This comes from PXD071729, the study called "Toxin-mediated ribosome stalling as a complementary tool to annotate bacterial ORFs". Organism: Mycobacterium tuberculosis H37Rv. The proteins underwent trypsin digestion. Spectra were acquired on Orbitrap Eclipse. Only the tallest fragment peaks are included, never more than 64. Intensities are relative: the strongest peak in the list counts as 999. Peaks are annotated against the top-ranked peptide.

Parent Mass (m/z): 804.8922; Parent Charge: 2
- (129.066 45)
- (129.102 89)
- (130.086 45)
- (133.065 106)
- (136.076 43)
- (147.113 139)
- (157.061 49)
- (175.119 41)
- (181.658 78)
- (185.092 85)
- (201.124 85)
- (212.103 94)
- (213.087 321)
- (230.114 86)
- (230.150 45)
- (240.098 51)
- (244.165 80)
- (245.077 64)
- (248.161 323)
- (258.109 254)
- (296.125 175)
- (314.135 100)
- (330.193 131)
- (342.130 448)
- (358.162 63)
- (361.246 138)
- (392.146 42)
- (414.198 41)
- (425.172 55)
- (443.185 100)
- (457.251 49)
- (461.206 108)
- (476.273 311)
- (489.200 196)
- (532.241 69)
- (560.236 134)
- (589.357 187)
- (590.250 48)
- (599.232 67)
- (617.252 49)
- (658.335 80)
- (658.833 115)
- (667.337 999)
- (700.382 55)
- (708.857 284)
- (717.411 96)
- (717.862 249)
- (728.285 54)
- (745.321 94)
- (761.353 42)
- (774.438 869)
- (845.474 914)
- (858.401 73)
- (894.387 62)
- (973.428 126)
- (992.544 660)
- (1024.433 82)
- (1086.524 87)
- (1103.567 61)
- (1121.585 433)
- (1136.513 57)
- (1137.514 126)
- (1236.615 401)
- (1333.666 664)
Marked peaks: [(147.113, "y1"), (248.161, "y2"), (361.246, "y3"), (476.273, "y4"), (589.357, "y5"), (717.411, "y6"), (774.438, "y7"), (845.474, "y8"), (992.544, "y9"), (1121.585, "y10"), (1236.615, "y11"), (1333.666, "y12"), (667.337, "y12 2+"), (717.862, "y13 2+"), (129.102, "y1-H2O"), (130.086, "y1-NH3"), (230.150, "y2-H2O"), (1103.567, "y10-H2O"), (658.335, "y12-H2O 2+"), (708.857, "y13-H2O 2+"), (157.061, "b2-H2O"), (258.109, "b3-H2O"), (599.232, "b6-H2O"), (129.066, "internal-AG"), (185.092, "internal-PD-CO"), (213.087, "internal-PD"), (245.077, "internal-DE"), (296.125, "internal-TPD-H2O"), (314.135, "internal-TPD"), (342.130, "internal-PDE"), (392.146, "internal-DEF"), (414.198, "internal-GQID"), (489.200, "internal-PDEF"), (560.236, "internal-PDEFA"), (658.833, "y12-H2O 2+ M+1")]
Top candidate: SSTPDEFAGQIDITK
Probability correct: 99%
Runners-up: none close
Chemical formula: C69H109N17O27 | Calculated monoisotopic mass: 1607.7679 Da | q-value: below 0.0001 | From protein: DNA polymerase I (polA, P9WNU5) | Residues: 92-106 | Measured neutral mass: 1607.770 Da | Stretches of unproven order: none